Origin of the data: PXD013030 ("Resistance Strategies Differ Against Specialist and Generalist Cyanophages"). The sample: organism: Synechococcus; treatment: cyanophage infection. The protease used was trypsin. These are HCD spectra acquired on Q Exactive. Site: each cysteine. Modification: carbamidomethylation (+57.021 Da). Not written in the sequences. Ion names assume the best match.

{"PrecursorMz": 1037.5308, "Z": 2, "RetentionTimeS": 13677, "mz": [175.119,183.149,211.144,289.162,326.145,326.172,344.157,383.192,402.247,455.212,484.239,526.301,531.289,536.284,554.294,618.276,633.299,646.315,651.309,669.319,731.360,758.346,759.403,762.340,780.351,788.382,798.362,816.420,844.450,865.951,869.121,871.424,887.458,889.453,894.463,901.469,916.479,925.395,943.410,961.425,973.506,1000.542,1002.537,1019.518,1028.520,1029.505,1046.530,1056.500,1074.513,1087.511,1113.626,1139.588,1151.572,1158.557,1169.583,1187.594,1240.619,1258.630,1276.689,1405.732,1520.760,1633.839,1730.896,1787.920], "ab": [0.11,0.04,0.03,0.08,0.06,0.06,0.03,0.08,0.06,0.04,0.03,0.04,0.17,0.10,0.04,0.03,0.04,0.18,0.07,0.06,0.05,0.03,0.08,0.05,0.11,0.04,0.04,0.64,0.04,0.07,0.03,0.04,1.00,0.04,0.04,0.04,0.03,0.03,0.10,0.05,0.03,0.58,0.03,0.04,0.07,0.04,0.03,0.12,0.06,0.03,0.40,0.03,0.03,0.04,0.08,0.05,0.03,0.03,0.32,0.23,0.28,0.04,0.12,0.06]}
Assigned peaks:
  887.458 y8
  816.420 y7
  1000.542 y9
  1113.626 y10
  1276.689 y11
  1520.760 y13
  1405.732 y12
  646.315 y5
  531.289 y4
  1730.896 y15
  1056.500 b11-H2O
  175.119 y1
  780.351 b9-H2O
  536.284 b7-H2O
  943.410 b10-H2O
  759.403 y6
  383.192 int GPLD
  289.162 y2
  1169.583 b12-H2O
  865.951 y15++
  1028.520 precursor-H2O++
  651.309 b8-H2O
  669.319 b8
  1074.513 b11
  1787.920 y16
  326.145 b5-H2O
  402.247 y3
  326.172 int PLD
  1187.594 b12
  731.360 int PLDEYL
  961.425 b10
  526.301 a7
  894.463 y16++
  798.362 b9
  554.294 b7
  455.212 int PLDE
  1633.839 y14
  183.149 int PL-CO
  344.157 b5
  973.506 y18++
  211.144 int PL
  1258.630 b13
  1240.619 b13-H2O
  618.276 int PLDEY
Best match: AGGTGPLDEYLIAGLDEINR, 70%; AGGTGPLDEYLIAGIDEINR, 25%
These differ only by I and L, which have the same mass.
Neutral mass: 2073.047 Da